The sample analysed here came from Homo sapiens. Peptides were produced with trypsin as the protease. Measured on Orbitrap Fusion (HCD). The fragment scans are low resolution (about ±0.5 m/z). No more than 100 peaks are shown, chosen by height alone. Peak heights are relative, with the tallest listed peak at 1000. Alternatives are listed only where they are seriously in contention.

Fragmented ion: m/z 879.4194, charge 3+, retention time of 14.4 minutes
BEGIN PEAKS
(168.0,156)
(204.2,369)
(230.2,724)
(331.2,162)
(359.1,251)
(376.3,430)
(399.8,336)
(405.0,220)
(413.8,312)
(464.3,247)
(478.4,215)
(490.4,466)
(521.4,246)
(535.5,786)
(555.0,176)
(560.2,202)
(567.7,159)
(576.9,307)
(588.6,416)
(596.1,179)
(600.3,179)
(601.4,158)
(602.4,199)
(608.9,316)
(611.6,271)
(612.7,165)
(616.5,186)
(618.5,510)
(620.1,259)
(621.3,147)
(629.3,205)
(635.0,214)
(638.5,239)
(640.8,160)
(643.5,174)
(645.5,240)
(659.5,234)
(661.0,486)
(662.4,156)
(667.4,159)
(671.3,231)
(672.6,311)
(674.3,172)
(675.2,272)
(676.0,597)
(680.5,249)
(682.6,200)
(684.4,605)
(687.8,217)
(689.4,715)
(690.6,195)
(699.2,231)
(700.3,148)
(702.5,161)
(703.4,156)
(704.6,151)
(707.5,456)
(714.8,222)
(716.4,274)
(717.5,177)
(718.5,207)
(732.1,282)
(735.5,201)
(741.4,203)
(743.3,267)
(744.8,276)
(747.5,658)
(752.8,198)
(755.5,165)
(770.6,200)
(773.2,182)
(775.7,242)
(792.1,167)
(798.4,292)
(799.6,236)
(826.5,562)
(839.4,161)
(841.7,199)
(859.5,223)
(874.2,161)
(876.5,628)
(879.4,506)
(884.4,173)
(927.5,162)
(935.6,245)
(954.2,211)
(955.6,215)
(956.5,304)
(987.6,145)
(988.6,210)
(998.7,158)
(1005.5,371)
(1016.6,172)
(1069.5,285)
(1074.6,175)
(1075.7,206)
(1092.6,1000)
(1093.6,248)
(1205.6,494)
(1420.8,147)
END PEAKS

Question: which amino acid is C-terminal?
Lysine, written K.

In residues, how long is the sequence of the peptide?
Its length is 18 residues.

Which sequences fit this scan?
[+229.1629]-ETQTHENM[+15.9949]SQLSEEEQNK[+229.1629], probability 99%

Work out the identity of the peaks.
1092.6 [y7+], 535.5 [b7++], 689.4 [b4+], 747.5 [y4+], 876.5 [y5+], 826.5 [b5+], 618.5 [y3+], 1205.6 [y8+], 490.4 [y2+], 707.5 [b10-H2O++], 376.3 [y1+], 1005.5 [y6+], 608.9 [b8++], 413.8 [b5++], 1069.5 [b7+], 716.4 [b10++], 1093.6 [y7+ isotope], 859.5 [y5-NH3+], 478.4 [b6++], 955.6 [b6+], 841.7 [y12++], 773.2 [b11++], 643.5 [b9-H2O++], 927.5 [a6+], 331.2 [a1+], 667.4 [y9++], 1420.8 [y10+], 987.6 [y6-H2O+]

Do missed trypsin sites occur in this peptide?
No missed cleavages.